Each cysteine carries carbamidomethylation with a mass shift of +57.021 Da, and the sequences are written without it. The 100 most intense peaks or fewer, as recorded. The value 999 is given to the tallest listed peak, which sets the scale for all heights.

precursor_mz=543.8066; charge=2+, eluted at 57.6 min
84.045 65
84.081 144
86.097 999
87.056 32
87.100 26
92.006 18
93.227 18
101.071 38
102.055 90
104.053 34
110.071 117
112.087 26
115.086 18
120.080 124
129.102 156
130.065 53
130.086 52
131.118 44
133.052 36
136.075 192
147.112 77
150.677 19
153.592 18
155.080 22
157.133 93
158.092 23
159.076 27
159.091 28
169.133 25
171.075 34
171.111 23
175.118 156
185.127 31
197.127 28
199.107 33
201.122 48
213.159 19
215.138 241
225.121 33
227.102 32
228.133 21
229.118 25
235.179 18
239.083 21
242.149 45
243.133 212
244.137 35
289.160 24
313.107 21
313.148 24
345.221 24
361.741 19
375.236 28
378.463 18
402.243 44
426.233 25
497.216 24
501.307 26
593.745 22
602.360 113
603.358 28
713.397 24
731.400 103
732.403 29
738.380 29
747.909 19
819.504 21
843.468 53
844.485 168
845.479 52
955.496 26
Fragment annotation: 84.05 Imm-E-H2O, 86.10 Imm-L/I, 87.06 Imm-N, 87.10 Imm-L/I isotope, 102.06 Imm-E, 112.09 Imm-R-NH3, 158.09 y1-NH3, 175.12 y1, 201.12 internal TV, 213.16 internal VL, 215.14 a2, 225.12 b2-H2O, 228.13 internal LN, 243.13 b2, 244.14 b2 isotope, 289.16 y2, 402.24 y3, 501.31 y4, 602.36 y5, 603.36 y5 isotope, 713.40 y6-H2O, 731.40 y6, 732.40 y6 isotope, 844.49 y7
Ranking:
- LELETVLNR (99%)
Elemental formula: C47H83N13O16
Monoisotopic mass: 1085.6081 Da
Precursor mass error: -8.7 ppm
Bond coverage: 7 of 8
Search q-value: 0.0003
Species: Nitrospira moscoviensis
Neutral mass: 1085.599 Da
Order taken from the database: L1-E2

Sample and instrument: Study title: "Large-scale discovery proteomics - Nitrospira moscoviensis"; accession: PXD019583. The sample material stems from Nitrospira moscoviensis. Digestion enzyme: trypsin. Run on Q Exactive.